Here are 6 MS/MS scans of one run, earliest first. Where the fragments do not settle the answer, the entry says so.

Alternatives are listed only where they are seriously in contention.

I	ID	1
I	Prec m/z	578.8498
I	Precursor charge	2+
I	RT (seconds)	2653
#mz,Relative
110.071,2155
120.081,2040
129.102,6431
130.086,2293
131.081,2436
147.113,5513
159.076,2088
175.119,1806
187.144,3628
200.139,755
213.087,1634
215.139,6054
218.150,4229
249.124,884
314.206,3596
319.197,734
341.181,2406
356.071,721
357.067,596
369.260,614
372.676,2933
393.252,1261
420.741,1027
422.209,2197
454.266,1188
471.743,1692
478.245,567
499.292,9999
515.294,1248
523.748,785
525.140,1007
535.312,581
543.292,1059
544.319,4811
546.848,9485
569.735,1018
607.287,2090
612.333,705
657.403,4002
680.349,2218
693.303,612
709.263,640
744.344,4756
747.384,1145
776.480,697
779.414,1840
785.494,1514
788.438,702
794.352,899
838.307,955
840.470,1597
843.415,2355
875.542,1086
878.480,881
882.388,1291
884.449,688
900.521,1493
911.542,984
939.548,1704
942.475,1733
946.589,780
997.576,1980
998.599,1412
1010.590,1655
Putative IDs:
  VLRPAM[+15.9949]VGVAK, probability 0.90
Modified residues: oxidation on M6
Theoretical neutral mass: 1155.6798 Da
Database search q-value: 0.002
Observed mass: 1155.685 Da
Fragment ions: [(129.102, "y_1-H2O"), (130.086, "y_1-NH3"), (147.113, "y_1"), (200.139, "y_2-H2O"), (218.150, "y_2"), (369.260, "b_3"), (420.741, "b_8++"), (546.848, "prec-CH4SO++"), (776.480, "b_8-CH4SO"), (788.438, "y_8"), (840.470, "b_8"), (875.542, "b_9-CH4SO"), (939.548, "b_9"), (1010.590, "b_10")]
Likely co-fragmented peptide: SAPDKLGLQAR (2+, m/z 578.33): b_2 159.076, y_1 175.119, y_5 544.319, b_6 612.333, y_6 657.403, y_7 785.494, y_8 900.521, y_9 997.576

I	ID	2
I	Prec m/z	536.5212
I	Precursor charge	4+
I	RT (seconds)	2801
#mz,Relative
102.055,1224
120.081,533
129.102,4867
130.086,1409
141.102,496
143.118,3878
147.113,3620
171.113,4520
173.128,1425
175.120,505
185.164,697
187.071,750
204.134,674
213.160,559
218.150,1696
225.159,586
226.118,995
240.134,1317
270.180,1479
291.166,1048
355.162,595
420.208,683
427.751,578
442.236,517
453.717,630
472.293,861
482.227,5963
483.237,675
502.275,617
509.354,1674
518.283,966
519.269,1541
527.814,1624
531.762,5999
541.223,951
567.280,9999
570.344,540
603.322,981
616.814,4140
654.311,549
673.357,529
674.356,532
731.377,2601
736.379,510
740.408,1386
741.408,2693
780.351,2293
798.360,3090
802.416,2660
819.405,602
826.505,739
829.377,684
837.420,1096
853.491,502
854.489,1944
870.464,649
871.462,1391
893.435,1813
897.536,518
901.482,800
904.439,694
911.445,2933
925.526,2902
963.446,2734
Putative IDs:
  EKPQEGEIVAVGSGARDESGK, probability 0.99
Modified residues: none
Theoretical neutral mass: 2142.0553 Da
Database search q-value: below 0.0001
Protein: Co-chaperonin GroES (groES, B5ZRD7)
Position in protein: 36-56
Observed mass: 2142.056 Da
Fragment ions: [(102.055, "a_1"), (129.102, "y_1-H2O"), (130.086, "y_1-NH3"), (147.113, "y_1"), (185.164, "internal IV-CO"), (187.071, "internal EG"), (204.134, "y_2"), (213.160, "internal IV"), (226.118, "internal PQ"), (240.134, "b_2-H2O"), (291.166, "y_3"), (355.162, "internal PQE"), (420.208, "y_4"), (453.717, "y_9++"), (482.227, "y_10++"), (531.762, "y_11++"), (541.223, "internal PQEGE"), (567.280, "y_12++"), (616.814, "y_13++"), (654.311, "internal PQEGEI"), (673.357, "y_14++"), (780.351, "b_7-H2O"), (798.360, "b_7"), (893.435, "b_8-H2O"), (911.445, "b_8"), (963.446, "y_10")]
Likely co-fragmented peptide: VAVAGATGNVGR (2+, m/z 536.30): b_2 171.113, y_1 175.120, b_3 270.180, y_5 502.275, y_6 603.322, y_7 674.356, y_8 731.377, y_9 802.416, y_10 901.482

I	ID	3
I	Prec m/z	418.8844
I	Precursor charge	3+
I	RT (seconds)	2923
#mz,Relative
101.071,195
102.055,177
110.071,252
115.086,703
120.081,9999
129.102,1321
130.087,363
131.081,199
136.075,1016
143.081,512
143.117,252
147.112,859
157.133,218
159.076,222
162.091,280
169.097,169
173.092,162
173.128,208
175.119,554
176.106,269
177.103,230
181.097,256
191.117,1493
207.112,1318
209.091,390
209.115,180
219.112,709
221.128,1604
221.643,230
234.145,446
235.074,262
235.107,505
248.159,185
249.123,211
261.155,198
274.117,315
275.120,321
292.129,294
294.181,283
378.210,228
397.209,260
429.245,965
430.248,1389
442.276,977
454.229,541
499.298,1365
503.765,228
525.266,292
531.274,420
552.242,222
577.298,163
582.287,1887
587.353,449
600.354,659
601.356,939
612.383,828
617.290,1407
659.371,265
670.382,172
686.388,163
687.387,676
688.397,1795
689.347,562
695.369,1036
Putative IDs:
  TFSM[+15.9949]IKPDATK, probability 0.99
Modified residues: oxidation on M4
Theoretical neutral mass: 1253.6326 Da
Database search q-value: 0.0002
Observed mass: 1253.631 Da
Fragment ions: [(120.081, "F immonium"), (129.102, "y_1-H2O"), (130.087, "y_1-NH3"), (147.112, "y_1"), (221.128, "a_2"), (248.159, "y_2"), (249.123, "b_2"), (503.765, "y_9++"), (531.274, "y_5"), (577.298, "y_10++"), (659.371, "y_6")]

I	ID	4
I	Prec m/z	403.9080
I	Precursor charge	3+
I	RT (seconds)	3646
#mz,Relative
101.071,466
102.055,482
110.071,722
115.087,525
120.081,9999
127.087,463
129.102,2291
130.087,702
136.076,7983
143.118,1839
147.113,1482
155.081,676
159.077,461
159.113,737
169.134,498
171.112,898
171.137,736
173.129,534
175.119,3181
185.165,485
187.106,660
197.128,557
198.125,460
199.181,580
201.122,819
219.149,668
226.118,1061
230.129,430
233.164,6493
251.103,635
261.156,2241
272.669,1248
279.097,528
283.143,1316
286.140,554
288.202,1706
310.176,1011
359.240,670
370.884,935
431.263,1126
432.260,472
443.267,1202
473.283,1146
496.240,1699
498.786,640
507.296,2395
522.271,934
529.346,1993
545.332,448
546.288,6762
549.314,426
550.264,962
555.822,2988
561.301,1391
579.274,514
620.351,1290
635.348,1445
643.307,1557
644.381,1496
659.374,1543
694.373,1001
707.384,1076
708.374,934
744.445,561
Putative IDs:
  VPQLLDVNRR, probability 0.45
  VPQLIDVNRR, probability 0.45
Leucine and isoleucine cannot be told apart here.
Observed mass: 1208.702 Da
Fragment ions (best match): [(101.071, "Q immonium"), (169.134, "a_2"), (175.119, "y_1"), (197.128, "b_2"), (272.669, "y_4++"), (370.884, "y_9+++"), (443.267, "y_7++"), (498.786, "y_8-NH3++"), (507.296, "y_8++"), (555.822, "y_9++")]

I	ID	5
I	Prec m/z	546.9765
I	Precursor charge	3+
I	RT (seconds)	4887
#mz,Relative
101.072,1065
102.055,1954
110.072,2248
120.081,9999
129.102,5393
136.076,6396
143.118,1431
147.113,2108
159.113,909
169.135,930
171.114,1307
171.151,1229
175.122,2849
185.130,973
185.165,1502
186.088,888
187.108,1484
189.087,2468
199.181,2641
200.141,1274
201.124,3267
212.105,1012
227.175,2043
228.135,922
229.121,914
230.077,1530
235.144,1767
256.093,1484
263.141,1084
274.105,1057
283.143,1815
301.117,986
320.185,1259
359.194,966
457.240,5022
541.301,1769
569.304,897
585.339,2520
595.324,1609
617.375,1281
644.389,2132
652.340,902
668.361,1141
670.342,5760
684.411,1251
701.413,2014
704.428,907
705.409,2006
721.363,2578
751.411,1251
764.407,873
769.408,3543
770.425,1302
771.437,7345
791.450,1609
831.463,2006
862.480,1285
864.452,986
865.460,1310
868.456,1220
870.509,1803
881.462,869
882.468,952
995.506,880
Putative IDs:
  TPATAVEVVSVKPGQGV, probability 0.90
Modified residues: none
Theoretical neutral mass: 1637.8988 Da
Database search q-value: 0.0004
Observed mass: 1637.908 Da
Fragment ions: [(101.072, "Q immonium"), (102.055, "E immonium"), (171.114, "a_2"), (283.143, "internal PGQ"), (457.240, "y_5"), (541.301, "b_6"), (585.339, "y_6"), (652.340, "b_7-H2O"), (670.342, "b_7"), (684.411, "y_7"), (751.411, "b_8-H2O"), (769.408, "b_8"), (771.437, "y_8"), (870.509, "y_9")]

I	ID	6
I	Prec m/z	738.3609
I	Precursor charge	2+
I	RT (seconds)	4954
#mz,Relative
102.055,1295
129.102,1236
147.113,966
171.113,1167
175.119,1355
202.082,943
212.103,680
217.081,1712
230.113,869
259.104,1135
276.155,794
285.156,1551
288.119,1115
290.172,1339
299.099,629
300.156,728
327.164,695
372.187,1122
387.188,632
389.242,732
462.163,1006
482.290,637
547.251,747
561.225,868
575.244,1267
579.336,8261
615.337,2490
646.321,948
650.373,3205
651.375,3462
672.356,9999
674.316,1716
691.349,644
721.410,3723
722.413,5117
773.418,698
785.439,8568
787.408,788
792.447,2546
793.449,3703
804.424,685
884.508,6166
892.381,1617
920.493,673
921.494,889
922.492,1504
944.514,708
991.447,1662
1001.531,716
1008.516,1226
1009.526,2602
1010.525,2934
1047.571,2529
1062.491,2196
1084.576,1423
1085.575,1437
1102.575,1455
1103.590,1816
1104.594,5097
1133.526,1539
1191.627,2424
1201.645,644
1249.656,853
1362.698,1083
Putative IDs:
  GATLAAVC[+57.0215]DIAEER, probability 0.90
Modified residues: carbamidomethylation on C8
Theoretical neutral mass: 1474.7086 Da
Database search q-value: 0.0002
Observed mass: 1474.707 Da
Fragment ions: [(102.055, "E immonium"), (175.119, "y_1"), (212.103, "b_3-H2O"), (230.113, "b_3"), (892.381, "y_7"), (991.447, "y_8"), (1062.491, "y_9"), (1133.526, "y_10")]
Likely co-fragmented peptide: LGNSGYVLGPELEK (2+, m/z 738.40): y_1 147.113, b_2 171.113, y_2 276.155, b_3 285.156, b_4 372.187, y_3 389.242, y_5 615.337, y_6 672.356, y_7 785.439, b_8 804.424, y_8 884.508, y_9 1047.571, y_10 1104.594, y_11 1191.627

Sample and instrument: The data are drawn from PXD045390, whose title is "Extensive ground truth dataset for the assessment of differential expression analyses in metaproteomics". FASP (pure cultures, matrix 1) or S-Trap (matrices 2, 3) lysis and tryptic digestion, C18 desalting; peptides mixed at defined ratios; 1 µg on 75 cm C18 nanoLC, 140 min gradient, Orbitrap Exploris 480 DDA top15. The enzyme used for digestion was trypsin. Mass spectrometer: Orbitrap Exploris 480. Fragmentation method: HCD.